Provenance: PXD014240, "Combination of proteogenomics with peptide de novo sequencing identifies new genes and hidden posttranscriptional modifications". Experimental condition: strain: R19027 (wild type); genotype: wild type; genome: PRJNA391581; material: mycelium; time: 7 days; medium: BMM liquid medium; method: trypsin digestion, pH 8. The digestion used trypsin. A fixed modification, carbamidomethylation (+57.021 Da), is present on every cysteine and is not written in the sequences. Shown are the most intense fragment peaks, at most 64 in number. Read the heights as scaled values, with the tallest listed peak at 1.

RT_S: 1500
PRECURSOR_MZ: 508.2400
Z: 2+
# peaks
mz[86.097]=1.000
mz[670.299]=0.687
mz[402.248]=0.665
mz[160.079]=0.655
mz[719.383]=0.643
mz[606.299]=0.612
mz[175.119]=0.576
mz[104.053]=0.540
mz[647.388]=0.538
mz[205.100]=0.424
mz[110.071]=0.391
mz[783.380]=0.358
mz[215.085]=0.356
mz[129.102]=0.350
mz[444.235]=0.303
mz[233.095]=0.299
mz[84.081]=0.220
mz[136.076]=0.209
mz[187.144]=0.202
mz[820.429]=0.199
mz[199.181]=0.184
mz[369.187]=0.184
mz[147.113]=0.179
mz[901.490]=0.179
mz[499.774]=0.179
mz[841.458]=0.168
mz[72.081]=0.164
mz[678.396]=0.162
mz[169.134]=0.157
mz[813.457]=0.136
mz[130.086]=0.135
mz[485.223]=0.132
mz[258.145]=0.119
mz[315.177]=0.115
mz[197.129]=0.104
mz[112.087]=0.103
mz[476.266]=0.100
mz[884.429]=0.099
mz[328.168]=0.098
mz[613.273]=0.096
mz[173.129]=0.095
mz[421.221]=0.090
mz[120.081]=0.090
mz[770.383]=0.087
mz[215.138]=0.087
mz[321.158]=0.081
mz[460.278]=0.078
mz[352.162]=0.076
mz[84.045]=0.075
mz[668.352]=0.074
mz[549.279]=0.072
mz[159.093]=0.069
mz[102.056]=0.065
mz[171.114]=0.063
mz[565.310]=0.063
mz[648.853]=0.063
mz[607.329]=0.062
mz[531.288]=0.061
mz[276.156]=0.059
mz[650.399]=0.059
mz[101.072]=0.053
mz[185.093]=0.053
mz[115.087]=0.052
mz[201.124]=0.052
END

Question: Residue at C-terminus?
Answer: Arginine (R).

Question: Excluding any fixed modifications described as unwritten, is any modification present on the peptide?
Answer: Yes. Modification list: oxidation on M7.

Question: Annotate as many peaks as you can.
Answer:
mz,ion
175.119,y1 +R
485.223,y3 +YM(ox)
613.273,y4 +Q
670.299,y5 +G
783.380,y6 +L
884.429,y7 +T
233.095,b2 +MT
421.221,y3-CH4SO
549.279,y4-CH4SO
606.299,y5-CH4SO
719.383,y6-CH4SO
820.429,y7-CH4SO
215.085,b2-H2O
328.168,b3-H2O
205.100,a2
84.045,Q-NH3 immonium
86.097,L/I immonium
101.072,Q immonium
104.053,M immonium
112.087,R-NH3 immonium
136.076,Y immonium

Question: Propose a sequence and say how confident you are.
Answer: MTLGQYM(ox)R
Estimated probability: 99%

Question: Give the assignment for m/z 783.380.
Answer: m/z 783.380 corresponds to y6, i.e. the last 6 residues (LGQYMR), charge 1+.

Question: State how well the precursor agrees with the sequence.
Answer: The m/z should be 508.2386 in theory, so the error is +2.7 ppm.

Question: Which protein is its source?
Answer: Beta-lactamase-related domain-containing protein (SMACR_05655, A0A8S8ZLG5), residues 212 to 219.